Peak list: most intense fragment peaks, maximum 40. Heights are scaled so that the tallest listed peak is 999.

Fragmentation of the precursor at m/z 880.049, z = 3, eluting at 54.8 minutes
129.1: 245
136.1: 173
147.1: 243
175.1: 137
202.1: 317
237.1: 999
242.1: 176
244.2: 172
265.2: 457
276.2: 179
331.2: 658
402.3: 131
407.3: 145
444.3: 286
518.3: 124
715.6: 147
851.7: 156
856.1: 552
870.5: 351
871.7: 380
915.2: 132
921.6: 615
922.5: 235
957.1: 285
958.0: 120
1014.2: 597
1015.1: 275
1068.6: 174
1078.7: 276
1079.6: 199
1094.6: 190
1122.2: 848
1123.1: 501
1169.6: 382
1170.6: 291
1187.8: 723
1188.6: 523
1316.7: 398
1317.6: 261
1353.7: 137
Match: TYMSENAMGSTMVEEQFAGGDRAR - high, 90%
Monoisotopic mass: 2637.1258 Da; Explained intensity: 48%; Bonds covered: 9 of 23; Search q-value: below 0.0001; Neutral mass: 2637.125 Da
Annotated peaks:
- y1, 175.1
- y3, 402.3
- y3++, 202.1
- y16++, 856.1
- y17++, 921.6
- y18++, 957.1
- y19++, 1014.2
- y20++, 1078.7
- y21++, 1122.2
- y22++, 1187.8
- b2, 265.2
- b4++, 242.1
- a2, 237.1
- immonium Y, 136.1

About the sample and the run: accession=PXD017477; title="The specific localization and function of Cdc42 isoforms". The sample under study is from Homo sapiens. The sample: strain: HEK; material: cell lysate; extract: GFP-Trap immunoprecipitation, on-bead trypsin/LysC digest; time: 2 days after transfection. Proteolysis: trypsin. Instrument used: Orbitrap Fusion. Fragmentation used: HCD. Expect fragment mass errors of up to 0.5 m/z.